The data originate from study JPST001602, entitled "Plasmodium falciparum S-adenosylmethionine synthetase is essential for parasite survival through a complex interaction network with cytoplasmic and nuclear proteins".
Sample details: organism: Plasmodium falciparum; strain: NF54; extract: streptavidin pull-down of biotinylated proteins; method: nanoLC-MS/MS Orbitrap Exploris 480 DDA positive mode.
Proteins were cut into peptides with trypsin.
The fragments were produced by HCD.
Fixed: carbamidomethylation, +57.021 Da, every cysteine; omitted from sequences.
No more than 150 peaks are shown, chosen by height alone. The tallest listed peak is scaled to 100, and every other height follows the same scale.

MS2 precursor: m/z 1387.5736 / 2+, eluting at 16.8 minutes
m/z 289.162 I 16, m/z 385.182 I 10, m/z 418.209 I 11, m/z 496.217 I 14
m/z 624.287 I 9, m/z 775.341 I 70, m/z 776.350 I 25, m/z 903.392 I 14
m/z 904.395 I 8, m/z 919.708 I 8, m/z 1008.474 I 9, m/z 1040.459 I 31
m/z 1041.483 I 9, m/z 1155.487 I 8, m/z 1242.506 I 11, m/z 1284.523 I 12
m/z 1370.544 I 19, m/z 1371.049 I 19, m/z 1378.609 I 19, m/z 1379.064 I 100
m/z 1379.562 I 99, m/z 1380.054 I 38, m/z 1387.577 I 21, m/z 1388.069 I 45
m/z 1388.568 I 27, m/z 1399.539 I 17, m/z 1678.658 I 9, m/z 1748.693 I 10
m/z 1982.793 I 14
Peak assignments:
m/z 289.162: y(3)
m/z 385.182: b(3)
m/z 418.209: y(4)
m/z 496.217: b(4)-NH3
m/z 775.341: y(7)
m/z 776.350: y(7) 13C
m/z 903.392: y(8)
m/z 904.395: y(8) 13C
m/z 1040.459: y(9)
m/z 1155.487: y(10)
m/z 1284.523: y(11)
m/z 1379.064: precursor-NH3^2
m/z 1379.562: precursor-NH3^2 13C
m/z 1380.054: precursor-NH3^2 13C2
m/z 1387.577: precursor^2
m/z 1388.069: precursor^2 13C
m/z 1388.568: precursor^2 13C2
m/z 1399.539: y(12)
m/z 1748.693: y(15)
m/z 1982.793: b(16)-NH3
Ranking: {"QQQQQQQEAYDDEDHQPEMEGGR": "90%"}
Mods: none
Formula: C110H164N36O47S
Theoretical neutral mass: 2773.1270 Da
Mass error: +2.0 ppm
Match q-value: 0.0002
Precursor neutral mass: 2773.133 Da